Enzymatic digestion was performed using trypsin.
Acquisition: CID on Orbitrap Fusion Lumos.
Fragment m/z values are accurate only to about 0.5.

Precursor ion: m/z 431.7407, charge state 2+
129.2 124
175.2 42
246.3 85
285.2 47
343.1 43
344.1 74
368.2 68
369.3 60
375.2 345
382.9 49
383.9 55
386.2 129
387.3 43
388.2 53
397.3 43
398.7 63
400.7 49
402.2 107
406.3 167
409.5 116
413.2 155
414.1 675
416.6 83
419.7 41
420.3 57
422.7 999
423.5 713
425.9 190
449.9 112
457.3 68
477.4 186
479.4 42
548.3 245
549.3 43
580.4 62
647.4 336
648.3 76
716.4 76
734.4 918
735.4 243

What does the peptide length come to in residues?
9 residues.

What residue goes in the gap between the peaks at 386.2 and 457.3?
Delta = 71.1; match: alanine (A) (residue mass 71.0).

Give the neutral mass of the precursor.
861.467 Da; that is (m/z − 1.00728) times 2.

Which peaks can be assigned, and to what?
175.2: y1
406.3: y4
477.4: y5
548.3: y6
647.4: y7
734.4: y8
386.2: b4
457.3: b5
388.2: y4-H2O
716.4: y8-H2O
422.7: p-H2O^2+
387.3: b4 M+1
549.3: y6 M+1
648.3: y7 M+1
735.4: y8 M+1

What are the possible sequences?
KSVAAGSSR [near certain]

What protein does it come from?
E3 ubiquitin-protein ligase TRIP12 (Trip12, G5E870), residues 137 to 145.

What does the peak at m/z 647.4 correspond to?
mz=647.4; ion=y7; description=the last 7 residues (VAAGSSR), charge 1+

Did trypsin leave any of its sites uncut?
Missed cleavage count: 1; located after K1.